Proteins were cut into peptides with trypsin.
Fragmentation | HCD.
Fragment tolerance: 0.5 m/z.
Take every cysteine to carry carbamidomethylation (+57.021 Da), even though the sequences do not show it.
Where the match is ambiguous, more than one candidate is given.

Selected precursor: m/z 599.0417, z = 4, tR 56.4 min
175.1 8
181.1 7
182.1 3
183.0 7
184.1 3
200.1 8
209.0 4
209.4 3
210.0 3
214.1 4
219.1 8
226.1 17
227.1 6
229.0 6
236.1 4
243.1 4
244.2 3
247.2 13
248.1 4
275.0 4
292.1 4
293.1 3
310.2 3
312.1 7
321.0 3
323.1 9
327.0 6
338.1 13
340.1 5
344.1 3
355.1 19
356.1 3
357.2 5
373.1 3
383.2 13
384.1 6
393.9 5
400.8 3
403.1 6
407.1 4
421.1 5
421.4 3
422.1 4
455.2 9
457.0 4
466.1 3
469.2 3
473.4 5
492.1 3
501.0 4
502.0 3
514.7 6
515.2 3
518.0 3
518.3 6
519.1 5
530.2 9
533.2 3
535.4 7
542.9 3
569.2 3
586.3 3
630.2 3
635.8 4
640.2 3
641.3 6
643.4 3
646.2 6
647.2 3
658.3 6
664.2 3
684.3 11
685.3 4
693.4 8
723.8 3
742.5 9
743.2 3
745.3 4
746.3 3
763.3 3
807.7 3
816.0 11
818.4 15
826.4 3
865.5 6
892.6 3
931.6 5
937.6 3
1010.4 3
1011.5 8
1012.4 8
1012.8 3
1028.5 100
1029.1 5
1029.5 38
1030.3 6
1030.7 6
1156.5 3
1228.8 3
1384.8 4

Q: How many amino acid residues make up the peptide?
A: The peptide is 19 residues long.

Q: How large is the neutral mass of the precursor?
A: First m/z − 1.00728, then × 4: 2392.138 Da.

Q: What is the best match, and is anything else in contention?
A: ENEYQVFVNNKPICQFAHR
Assignment confidence: almost certain, 99%

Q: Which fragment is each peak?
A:
- 175.1: y1
- 226.1: b2-H2O
- 312.1: y2
- 355.1: b3-H2O
- 373.1: b3
- 383.2: y3
- 530.2: y4
- 635.8: y10²⁺
- 641.3: y5-NH3
- 646.2: b5-H2O
- 658.3: y5
- 664.2: b5
- 742.5: y12²⁺
- 745.3: b6-H2O
- 763.3: b6
- 816.0: y13²⁺
- 818.4: y6
- 865.5: y14²⁺
- 1028.5: y8
- 1384.8: y11